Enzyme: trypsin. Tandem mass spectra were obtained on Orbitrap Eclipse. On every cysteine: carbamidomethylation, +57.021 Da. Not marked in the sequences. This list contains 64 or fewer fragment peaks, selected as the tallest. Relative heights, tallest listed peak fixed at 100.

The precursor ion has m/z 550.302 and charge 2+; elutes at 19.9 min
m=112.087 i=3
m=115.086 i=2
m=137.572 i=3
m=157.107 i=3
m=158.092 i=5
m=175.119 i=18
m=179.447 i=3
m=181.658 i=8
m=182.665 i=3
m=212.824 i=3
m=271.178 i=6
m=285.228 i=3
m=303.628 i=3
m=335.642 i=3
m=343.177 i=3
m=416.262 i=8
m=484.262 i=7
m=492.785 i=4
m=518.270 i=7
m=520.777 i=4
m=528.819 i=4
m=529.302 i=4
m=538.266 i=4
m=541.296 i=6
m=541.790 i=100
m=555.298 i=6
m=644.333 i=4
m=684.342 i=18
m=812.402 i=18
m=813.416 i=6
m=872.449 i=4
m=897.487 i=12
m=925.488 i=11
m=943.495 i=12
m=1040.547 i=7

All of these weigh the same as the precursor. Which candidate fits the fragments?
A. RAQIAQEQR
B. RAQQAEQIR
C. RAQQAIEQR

Option: B; peptide: RAQQAEQIR.

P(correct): 0.99
Peak assignments: {"112.087": "immonium R-NH3", "157.107": "y1-H2O", "158.092": "y1-NH3", "175.119": "y1", "271.178": "y2-NH3", "416.262": "y3", "484.262": "b4", "541.296": "precursor-H2O^2", "541.790": "precursor-NH3^2", "555.298": "b5", "684.342": "b6", "812.402": "b7", "872.449": "y7", "897.487": "a8", "925.488": "b8", "943.495": "y8"}